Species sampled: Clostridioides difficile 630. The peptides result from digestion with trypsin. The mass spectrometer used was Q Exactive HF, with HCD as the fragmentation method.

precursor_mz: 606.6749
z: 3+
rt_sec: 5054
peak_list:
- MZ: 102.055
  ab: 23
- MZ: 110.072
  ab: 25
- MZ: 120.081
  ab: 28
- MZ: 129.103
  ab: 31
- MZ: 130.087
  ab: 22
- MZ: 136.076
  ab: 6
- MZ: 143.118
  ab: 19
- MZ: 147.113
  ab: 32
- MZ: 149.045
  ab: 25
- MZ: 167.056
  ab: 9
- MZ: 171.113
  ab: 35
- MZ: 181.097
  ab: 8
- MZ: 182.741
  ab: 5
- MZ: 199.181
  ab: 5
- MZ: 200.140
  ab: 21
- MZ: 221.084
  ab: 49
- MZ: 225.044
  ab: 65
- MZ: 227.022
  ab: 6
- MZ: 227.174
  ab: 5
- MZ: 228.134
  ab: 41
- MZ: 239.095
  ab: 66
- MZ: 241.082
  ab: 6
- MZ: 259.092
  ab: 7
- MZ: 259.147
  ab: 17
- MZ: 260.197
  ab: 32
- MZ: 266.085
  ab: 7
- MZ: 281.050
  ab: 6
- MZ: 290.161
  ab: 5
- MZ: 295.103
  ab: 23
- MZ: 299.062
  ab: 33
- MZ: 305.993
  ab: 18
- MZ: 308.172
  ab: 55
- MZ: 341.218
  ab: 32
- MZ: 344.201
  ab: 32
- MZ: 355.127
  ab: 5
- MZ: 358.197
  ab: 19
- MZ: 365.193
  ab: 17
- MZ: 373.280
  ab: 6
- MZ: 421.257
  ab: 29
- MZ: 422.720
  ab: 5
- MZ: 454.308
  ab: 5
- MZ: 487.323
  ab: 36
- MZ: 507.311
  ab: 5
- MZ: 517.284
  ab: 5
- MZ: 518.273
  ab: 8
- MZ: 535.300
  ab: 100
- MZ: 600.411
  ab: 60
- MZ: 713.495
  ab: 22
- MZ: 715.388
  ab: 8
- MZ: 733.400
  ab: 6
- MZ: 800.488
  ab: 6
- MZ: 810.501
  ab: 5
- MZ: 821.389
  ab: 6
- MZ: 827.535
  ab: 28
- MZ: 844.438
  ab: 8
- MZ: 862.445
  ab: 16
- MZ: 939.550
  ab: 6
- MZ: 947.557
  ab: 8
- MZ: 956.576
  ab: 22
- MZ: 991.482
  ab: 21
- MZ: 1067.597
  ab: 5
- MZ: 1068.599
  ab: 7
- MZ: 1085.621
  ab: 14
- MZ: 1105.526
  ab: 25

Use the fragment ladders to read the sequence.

Converting the precursor at m/z 606.6749 (3+) to neutral mass gives 1817.003 Da.

We read the y series from the C-terminus, starting from water plus a proton (19.018):
y1 147.113: +128.095 = K
y2 260.197: +113.084 = L/I
y3 373.280: +113.083 = L/I
y4 487.323: +114.043 = N
y5 600.411: +113.088 = L/I
y6 713.495: +113.084 = L/I
y7 827.535: +114.040 = N
y8 956.576: +129.041 = E
y9 1085.621: +129.045 = E
Subtracting the last y ion from MH+: 732.39 = a gap that this step does not resolve

b series, N-terminal end first, starting from the mass of a proton (1.007):
b2 171.113: +170.106 = possibly A + V, or G + L/I (order not shown)
b3 308.172: +137.059 = H
b4 421.257: +113.085 = L/I
b5 535.300: +114.043 = N
b7 733.400: +198.100 = possibly P + T (order not shown)
b8 862.445: +129.045 = E
b9 991.482: +129.037 = E
b10 1105.526: +114.044 = N

These steps get as far as <gap 170.106>HLN<gap 198.100>EENLLNLLK, leaving the gaps open. Mass does not tell L from I, so L stands for either.

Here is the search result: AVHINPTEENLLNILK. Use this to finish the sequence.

170.106 = AV (calculated 170.106)
198.100 = PT (calculated 198.100)
Whole peptide: calculated 1817.005 Da, measured 1817.003.

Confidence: almost certain
Interpreted peaks: y1 at 147.113, y2 at 260.197, y3 at 373.280, y4 at 487.323, y5 at 600.411, y6 at 713.495, y7 at 827.535, y8 at 956.576, y9 at 1085.621, b2 at 171.113, b3 at 308.172, b4 at 421.257, b5 at 535.300, b7 at 733.400, b8 at 862.445, b9 at 991.482, b10 at 1105.526, y1-H2O at 129.103, y1-NH3 at 130.087, y7-NH3 at 810.501, y8-NH3 at 939.550, y9-H2O at 1067.597, y9-NH3 at 1068.599, b3-H2O at 290.161, b5-H2O at 517.284, b5-NH3 at 518.273, b5-H2O²⁺ at 259.147, b7-H2O at 715.388, b7-H2O²⁺ at 358.197, b8-H2O at 844.438, b8-H2O²⁺ at 422.720, a2 at 143.118, internal LL-CO at 199.181, internal IN-CO at 200.140, internal LL at 227.174, internal IN at 228.134, internal EE-H2O at 241.082, internal EE at 259.092, internal NLL at 341.218, internal HIN at 365.193, immonium E at 102.055, immonium H at 110.072